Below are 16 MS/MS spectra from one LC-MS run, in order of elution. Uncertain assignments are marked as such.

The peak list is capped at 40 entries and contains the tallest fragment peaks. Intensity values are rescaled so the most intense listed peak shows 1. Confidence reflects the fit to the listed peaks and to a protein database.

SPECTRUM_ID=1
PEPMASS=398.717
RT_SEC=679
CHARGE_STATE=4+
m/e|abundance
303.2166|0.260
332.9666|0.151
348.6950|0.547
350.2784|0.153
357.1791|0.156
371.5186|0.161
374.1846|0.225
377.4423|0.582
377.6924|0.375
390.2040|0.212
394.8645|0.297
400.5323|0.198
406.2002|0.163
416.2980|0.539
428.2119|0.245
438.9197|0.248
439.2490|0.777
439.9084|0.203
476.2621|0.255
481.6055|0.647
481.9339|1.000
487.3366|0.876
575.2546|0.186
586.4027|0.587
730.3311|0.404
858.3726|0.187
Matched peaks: y2+ +KR 303.2166 | y3+ +L 416.2980 | y4+ +A 487.3366 | y5+ +V 586.4027
Hits:
  MQQGPHAGAQVALKR (prob. 0.90)
Intensity explained: 23%
From protein: Serine/threonine protein kinase (MXAN_0960, Q1DDQ2)
Protein positions: 35-49
Protein's organism: Myxococcus xanthus

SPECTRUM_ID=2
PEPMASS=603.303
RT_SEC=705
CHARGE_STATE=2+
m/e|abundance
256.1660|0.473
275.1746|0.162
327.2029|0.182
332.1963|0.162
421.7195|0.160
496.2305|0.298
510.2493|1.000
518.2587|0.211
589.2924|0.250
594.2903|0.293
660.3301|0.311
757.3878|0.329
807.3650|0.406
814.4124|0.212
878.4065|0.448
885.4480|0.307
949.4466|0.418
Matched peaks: nothing assigned
Hits: no reliable match

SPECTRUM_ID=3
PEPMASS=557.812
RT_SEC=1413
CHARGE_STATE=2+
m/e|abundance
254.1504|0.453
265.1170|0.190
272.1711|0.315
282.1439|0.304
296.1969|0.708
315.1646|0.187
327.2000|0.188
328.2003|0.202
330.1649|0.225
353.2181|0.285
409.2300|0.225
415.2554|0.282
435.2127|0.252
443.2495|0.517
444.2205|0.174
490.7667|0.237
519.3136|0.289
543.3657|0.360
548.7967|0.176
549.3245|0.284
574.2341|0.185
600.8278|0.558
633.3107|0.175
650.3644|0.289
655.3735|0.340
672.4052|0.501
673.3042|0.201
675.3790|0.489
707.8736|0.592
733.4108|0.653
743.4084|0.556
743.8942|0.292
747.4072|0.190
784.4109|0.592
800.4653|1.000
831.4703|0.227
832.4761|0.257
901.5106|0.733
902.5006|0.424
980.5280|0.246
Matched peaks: y5+ 543.3657 | y6+ +E 672.4052 | y8+ +GA 800.4653 | y9+ +T 901.5106 | b4+ 315.1646 | y6-NH3+ 655.3735
Hits:
  GGVTGAEALLAR (prob. 0.70)
  anything else (prob. 0.30)

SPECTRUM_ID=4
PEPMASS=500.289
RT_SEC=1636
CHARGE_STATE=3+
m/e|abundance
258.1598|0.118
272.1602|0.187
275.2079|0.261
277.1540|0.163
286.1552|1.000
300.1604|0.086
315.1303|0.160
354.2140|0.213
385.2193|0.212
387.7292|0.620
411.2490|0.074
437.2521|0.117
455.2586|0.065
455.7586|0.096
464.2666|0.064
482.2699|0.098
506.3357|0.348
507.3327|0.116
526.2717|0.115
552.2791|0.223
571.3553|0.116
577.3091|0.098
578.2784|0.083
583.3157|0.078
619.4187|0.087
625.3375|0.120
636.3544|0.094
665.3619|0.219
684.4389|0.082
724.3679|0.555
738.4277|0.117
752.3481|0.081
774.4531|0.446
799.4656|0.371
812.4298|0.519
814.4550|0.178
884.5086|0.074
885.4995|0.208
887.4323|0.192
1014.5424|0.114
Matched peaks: nothing assigned
Hits: no peptide assigned

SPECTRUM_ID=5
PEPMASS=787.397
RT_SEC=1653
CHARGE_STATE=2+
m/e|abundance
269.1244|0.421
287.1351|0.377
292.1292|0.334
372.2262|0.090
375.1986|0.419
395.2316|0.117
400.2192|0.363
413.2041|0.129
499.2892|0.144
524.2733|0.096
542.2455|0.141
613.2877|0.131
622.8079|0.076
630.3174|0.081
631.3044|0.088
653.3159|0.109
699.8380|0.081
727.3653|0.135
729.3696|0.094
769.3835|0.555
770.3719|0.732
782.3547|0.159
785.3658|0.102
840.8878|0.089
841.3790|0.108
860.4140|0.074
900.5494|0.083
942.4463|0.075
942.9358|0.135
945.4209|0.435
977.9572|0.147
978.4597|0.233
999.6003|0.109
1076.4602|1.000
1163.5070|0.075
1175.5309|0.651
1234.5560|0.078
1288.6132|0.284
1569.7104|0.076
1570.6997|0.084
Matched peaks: nothing assigned
Hits: unidentified
A peptide near this m/z would explain some peaks: SGFIASVQPTHATSDMPWAEAR [z=3] - b3+ 292.1292 | y3+ 375.1986 | y6+ 729.3696 | y7+ 860.4140 | y11+ 1234.5560 | y14+ 1569.7104

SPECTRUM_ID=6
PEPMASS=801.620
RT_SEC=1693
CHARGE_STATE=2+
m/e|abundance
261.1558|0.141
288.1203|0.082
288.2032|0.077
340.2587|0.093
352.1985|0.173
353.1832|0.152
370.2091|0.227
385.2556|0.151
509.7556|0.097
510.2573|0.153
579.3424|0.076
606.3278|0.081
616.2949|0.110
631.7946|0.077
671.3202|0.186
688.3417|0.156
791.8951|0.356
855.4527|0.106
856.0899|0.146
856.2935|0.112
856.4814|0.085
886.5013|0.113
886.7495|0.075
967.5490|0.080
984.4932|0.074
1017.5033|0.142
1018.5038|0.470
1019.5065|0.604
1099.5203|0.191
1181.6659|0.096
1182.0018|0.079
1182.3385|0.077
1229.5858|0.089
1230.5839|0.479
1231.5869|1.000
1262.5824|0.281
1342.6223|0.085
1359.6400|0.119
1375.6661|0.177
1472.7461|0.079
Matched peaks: nothing assigned
Hits: unknown

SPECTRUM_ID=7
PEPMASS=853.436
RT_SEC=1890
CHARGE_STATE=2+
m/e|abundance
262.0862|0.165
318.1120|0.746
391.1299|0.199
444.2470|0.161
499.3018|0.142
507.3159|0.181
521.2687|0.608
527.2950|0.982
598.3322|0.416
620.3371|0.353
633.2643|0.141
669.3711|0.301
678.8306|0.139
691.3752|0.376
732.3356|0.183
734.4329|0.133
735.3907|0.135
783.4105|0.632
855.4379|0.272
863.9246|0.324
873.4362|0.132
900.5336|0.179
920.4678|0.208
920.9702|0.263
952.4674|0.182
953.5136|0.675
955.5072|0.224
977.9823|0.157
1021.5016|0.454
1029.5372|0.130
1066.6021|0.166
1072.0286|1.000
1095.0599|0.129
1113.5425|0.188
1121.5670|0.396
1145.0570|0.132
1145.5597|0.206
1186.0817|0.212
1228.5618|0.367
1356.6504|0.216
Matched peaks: nothing assigned
Hits: unknown
A peptide near this m/z would explain some peaks: GMEVTSDLGEALKDC(cam)VYAVGTTSR [z=3] - b3+ 318.1120 | y5+ 521.2687 | y6+ 620.3371 | y7+ 691.3752 | y10+ 1113.5425 | y11+ 1228.5618 | y12+ 1356.6504

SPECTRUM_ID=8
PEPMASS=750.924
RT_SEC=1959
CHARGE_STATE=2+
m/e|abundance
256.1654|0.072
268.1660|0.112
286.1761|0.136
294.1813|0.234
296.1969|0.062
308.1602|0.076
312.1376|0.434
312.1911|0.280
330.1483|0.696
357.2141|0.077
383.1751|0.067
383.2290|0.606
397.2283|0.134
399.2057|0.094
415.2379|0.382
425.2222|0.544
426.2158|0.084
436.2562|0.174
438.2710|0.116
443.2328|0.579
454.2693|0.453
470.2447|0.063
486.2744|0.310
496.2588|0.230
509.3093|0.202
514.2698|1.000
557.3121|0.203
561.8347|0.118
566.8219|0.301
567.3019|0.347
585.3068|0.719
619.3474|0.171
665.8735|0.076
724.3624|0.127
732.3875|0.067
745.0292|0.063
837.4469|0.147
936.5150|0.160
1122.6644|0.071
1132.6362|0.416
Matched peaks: nothing assigned
Hits: unknown

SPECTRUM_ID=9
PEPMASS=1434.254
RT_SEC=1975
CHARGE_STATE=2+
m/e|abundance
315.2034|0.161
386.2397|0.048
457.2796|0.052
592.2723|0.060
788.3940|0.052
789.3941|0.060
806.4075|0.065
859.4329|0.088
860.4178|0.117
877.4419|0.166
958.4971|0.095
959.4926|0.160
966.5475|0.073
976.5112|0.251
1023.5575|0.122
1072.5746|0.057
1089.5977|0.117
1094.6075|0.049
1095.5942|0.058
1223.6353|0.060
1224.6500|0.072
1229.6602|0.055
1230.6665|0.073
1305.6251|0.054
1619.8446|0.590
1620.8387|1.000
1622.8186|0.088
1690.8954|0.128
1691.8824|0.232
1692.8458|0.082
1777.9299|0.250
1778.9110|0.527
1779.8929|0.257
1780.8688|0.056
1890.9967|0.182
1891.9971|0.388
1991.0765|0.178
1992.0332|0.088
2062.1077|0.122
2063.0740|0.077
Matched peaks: nothing assigned
Hits: no reliable match

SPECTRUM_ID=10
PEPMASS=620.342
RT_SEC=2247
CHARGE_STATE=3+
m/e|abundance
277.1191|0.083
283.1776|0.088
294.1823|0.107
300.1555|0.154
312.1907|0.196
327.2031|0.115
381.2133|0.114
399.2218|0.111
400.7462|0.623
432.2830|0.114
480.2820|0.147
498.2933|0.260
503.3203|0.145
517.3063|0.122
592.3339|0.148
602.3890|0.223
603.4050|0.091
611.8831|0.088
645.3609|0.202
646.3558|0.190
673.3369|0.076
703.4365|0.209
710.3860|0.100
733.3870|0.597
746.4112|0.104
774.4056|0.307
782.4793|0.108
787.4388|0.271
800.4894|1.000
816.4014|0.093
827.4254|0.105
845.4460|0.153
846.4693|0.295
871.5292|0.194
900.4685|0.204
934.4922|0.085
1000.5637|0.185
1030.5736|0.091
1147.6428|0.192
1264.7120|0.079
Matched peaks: y4+ 432.2830 | y5+ +A 503.3203 | y6+ +V 602.3890 | y7+ +T 703.4365 | y8+ +P 800.4894 | y8++ 400.7462 | y9+ +A 871.5292 | y10+ +E 1000.5637 | y11+ +F 1147.6428 | y8-H2O+ 782.4793 | internal-PLT-H2O 294.1823 | internal-PLT 312.1907 | internal-PLTS 399.2218 | internal-PLTSV 498.2933 | internal-PLTSVF 645.3609
Hits:
  DVPLTSVFEAPTVATLAK (prob. 0.90)
Intensity explained: 50%
From protein: Polyketide synthase type I (MXAN_3620, Q1D6B6)
Protein positions: 1458-1475
Protein's organism: Myxococcus xanthus

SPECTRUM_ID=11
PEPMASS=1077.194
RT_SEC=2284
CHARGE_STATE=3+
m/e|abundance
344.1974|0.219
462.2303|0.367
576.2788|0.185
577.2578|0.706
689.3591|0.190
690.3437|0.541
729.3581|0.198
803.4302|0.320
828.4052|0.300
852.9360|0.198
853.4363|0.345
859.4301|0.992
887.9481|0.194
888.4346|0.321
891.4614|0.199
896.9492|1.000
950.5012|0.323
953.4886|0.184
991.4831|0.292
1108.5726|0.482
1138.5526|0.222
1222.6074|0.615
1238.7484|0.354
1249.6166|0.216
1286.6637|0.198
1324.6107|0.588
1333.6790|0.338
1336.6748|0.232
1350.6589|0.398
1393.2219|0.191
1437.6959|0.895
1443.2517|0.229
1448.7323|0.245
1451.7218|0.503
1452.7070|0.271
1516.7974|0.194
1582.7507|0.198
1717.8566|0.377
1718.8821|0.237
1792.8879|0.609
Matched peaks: nothing assigned
Hits: unassigned

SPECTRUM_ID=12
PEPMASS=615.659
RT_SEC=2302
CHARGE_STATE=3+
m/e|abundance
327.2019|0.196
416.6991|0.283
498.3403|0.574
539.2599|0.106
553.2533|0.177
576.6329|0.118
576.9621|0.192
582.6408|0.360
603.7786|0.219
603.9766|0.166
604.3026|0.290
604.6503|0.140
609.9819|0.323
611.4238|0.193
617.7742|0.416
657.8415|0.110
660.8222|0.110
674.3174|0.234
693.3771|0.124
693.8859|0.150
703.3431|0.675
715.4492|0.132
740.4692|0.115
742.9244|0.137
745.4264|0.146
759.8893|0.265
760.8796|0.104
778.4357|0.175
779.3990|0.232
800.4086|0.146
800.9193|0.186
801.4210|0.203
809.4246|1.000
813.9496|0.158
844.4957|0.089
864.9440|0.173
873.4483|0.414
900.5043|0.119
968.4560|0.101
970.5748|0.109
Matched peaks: nothing assigned
Hits: unknown

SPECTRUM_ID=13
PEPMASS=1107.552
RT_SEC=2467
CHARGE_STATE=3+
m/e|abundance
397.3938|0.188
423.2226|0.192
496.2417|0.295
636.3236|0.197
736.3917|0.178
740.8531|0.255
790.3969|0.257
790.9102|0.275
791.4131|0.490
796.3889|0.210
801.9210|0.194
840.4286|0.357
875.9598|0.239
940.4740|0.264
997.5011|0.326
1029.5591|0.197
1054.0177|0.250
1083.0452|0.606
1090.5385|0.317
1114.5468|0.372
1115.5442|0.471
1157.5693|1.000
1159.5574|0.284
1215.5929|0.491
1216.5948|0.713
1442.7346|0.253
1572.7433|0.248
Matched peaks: y4+ 496.2417 | y10+ 1114.5468 | y11+ +T 1215.5929 | y13+ +NL 1442.7346 | b10+ 1157.5693 | b13++ +PPE 740.8531 | b14++ +V 790.3969 | internal-PPEV 423.2226 | y10+ isotope 1115.5442 | y11+ isotope 1216.5948
Hits:
  FPYQVNTHGLPPEVVAENLTGYVEAVYGEK (prob. 0.60)
  anything else (prob. 0.40)

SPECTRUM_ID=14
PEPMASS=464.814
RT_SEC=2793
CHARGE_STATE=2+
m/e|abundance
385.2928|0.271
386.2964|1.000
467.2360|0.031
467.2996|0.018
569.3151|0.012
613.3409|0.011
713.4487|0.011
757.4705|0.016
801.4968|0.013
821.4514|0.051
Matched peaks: nothing assigned
Hits: unidentified

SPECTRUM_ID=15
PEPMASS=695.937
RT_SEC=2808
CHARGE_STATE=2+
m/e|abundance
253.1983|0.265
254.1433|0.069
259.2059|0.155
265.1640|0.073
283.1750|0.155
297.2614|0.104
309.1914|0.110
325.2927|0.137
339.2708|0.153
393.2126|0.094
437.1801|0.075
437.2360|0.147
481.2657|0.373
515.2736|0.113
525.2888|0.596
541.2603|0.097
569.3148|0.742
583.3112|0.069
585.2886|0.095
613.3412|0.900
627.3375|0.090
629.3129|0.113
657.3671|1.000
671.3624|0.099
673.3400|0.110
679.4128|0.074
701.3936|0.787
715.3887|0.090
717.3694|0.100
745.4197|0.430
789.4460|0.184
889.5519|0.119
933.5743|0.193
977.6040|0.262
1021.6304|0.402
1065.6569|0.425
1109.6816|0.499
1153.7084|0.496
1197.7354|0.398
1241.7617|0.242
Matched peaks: nothing assigned
Hits: not identified

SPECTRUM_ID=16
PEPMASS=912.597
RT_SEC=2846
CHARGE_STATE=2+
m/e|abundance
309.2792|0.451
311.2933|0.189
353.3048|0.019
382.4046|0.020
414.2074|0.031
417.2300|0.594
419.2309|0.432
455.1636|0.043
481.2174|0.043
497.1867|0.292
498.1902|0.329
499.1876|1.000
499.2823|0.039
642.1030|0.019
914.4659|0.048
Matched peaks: nothing assigned
Hits: unknown

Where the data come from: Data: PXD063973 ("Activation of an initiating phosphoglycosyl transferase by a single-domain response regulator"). Organism: Myxococcus xanthus DK 1622. The digestion used trypsin. Instrument = Orbitrap Exploris 480; fragmentation = HCD.